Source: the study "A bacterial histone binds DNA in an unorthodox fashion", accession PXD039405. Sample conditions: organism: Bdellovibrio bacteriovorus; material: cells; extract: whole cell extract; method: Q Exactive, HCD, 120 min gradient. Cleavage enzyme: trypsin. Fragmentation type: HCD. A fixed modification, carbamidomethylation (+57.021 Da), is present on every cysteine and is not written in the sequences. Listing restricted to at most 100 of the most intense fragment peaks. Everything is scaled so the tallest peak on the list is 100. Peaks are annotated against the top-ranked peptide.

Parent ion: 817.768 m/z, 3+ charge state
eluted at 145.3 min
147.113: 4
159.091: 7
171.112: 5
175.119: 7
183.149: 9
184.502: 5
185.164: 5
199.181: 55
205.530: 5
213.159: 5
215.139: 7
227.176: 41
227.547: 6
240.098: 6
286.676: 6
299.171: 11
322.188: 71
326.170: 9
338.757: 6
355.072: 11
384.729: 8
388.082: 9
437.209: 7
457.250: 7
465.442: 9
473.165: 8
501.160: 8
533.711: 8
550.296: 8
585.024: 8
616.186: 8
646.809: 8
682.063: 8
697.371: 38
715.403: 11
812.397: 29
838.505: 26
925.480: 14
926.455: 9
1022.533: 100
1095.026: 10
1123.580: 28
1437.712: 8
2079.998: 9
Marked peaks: y1 +R at 175.119 | y2 +F at 322.188 | y4 +LD at 550.296 | y5 +F at 697.371 | y6 +D at 812.397 | y7 +L at 925.480 | y8 +P at 1022.533 | y9 +T at 1123.580 | b2 +LI at 227.176 | b8 at 838.505 | a2 at 199.181 | internal IG at 171.112 | internal VL-CO at 185.164 | internal VL at 213.159 | internal IGQ at 299.171 | internal PLD at 326.170
Match: LIIGQVDVLETM(+15.99)TPLDFLDFR (confidence 99%)
Calculated mass: 2450.2767 Da | Matched intensity: 68% | Cleavages seen: 10 of 20 | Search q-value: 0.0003 | Organism: Bdellovibrio bacteriovorus | Precursor neutral mass: 2450.282 Da | Residues the ladder does not order: I3-V8, L9-M12, L18-D19